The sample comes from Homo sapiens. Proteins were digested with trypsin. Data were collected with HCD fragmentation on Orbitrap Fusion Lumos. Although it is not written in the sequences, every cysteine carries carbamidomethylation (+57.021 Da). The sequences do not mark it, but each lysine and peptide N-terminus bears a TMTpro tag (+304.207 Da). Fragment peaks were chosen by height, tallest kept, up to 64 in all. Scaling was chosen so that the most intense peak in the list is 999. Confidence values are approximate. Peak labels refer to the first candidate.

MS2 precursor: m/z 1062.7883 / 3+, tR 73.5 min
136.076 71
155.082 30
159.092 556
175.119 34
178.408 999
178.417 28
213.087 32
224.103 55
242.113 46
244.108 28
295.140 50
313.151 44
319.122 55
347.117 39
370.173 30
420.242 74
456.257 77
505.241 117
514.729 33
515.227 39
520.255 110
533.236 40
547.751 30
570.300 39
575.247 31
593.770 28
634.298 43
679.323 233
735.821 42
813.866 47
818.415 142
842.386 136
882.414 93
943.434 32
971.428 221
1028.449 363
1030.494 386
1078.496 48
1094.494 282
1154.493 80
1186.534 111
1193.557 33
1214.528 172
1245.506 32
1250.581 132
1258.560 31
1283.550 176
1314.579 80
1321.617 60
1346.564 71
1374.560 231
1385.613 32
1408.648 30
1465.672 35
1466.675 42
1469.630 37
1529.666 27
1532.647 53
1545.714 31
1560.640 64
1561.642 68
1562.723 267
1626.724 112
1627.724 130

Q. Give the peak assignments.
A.
* 136.08 = immonium Y
* 155.08 = int(PG)
* 159.09 = immonium W
* 175.12 = y1
* 213.09 = int(PD)
* 224.10 = int(PGS-H2O)
* 242.11 = int(PGS)
* 244.11 = int(GW)
* 295.14 = int(TNP-H2O)
* 313.15 = int(TNP)
* 319.12 = int(WC-CO)
* 347.12 = int(WC)
* 370.17 = int(PGSAG)
* 420.24 = b1
* 456.26 = y4-CH4SO
* 520.26 = y4
* 533.24 = int(PGSAGY)
* 547.75 = y9^2
* 570.30 = y5-CH4SO
* 575.25 = int(PDFTN)
* 634.30 = y5
* 679.32 = b4
* 813.87 = y15^2
* 818.42 = y7-CH4SO
* 842.39 = b5
* 882.41 = y7
* 943.43 = a6
* 971.43 = b6
* 1028.45 = b7
* 1030.49 = y9-CH4SO
* 1094.49 = y9
* 1186.53 = a8
* 1193.56 = y10-CH4SO
* 1214.53 = b8
* 1250.58 = y11-CH4SO
* 1314.58 = y11
* 1321.62 = y12-CH4SO
* 1346.56 = a9
* 1374.56 = b9
* 1385.61 = y12
* 1408.65 = y13-CH4SO
* 1465.67 = y14-CH4SO
* 1466.68 = y14-CH4SO isotope
* 1529.67 = y14
* 1532.65 = a10
* 1560.64 = b10
* 1561.64 = b10 isotope
* 1562.72 = y15-CH4SO
* 1626.72 = y15
* 1627.72 = y15 isotope

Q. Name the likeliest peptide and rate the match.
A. DGSDYEGWCWPGSAGYPDFTNPTM[+15.9949]R (0.99)